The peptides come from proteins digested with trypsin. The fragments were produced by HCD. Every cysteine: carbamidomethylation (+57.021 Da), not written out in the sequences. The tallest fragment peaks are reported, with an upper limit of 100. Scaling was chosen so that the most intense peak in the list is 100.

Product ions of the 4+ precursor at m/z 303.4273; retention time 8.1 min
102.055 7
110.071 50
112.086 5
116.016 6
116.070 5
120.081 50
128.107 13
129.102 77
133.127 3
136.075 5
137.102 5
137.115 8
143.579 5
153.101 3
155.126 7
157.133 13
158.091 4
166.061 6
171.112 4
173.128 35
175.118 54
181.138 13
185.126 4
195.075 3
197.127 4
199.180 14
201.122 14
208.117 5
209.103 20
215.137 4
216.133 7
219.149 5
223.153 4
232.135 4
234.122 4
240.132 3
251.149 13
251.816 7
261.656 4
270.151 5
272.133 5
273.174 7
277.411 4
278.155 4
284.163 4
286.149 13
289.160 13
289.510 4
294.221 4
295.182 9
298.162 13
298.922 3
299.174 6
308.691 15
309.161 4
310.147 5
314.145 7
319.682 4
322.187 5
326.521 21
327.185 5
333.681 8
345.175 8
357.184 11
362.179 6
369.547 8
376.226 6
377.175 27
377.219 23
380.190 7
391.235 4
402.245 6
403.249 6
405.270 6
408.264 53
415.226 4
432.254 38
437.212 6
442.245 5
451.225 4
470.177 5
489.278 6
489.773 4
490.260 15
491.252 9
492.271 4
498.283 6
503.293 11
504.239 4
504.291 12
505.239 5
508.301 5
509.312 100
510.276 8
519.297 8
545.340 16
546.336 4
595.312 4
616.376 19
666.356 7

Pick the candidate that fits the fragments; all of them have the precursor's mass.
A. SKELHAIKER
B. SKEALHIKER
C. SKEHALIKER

Option A, SKELHAIKER.

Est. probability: 99%
Annotation:
E immonium	102.06
H immonium	110.07
R-NH3 immonium	112.09
y2-H2O++	143.58
y1-NH3	158.09
y1	175.12
y3-NH3++	208.12
b2	216.13
y6+++	251.82
y4++	273.17
y2-H2O	286.15
b5-H2O++	289.16
y7+++	289.51
b5++	298.16
precursor-H2O++++	298.92
precursor-NH3++++	299.17
y5++	308.69
int(LHA)	322.19
b6++	333.68
b3	345.18
int(ELH-H2O)	362.18
y6++	377.22
int(ELH)	380.19
y3-NH3	415.23
y3	432.25
int(ELHA)	451.23
y8-H2O++	489.28
y8-NH3++	489.77
y8++	498.28
b9-NH3++	510.28
y4	545.34
b5	595.31
y5	616.38
b6	666.36